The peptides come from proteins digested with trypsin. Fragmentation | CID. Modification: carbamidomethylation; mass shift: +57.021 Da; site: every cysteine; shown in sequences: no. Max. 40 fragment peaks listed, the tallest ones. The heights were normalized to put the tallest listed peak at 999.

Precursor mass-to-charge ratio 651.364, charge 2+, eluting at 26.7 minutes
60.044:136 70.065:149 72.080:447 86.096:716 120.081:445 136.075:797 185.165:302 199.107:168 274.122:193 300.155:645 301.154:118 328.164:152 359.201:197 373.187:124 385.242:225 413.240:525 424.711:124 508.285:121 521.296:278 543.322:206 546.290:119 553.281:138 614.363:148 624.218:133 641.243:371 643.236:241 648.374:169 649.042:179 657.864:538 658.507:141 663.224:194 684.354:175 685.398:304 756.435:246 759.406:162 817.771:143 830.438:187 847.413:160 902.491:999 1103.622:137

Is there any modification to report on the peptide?
Nope.

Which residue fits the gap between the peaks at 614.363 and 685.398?
The gap equals 71.035 and corresponds to alanine (A), which has a residue mass of 71.037.

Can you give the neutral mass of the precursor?
The value is 1300.713 Da, the product of (m/z − 1.00728) and 2.

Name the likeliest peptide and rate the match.
PTFSLAAAALPSR
Estimated probability: 99%

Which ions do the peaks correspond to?
- 60.044: immonium S
- 70.065: immonium P
- 86.096: immonium L/I
- 120.081: immonium F
- 199.107: b(2)
- 328.164: b(3)-H2O
- 359.201: y(3)
- 543.322: y(5)
- 546.290: b(5)
- 614.363: y(6)
- 685.398: y(7)
- 756.435: y(8)
- 759.406: b(8)
- 830.438: b(9)
- 1103.622: y(11)

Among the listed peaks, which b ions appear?
b2, b5, b8 and b9.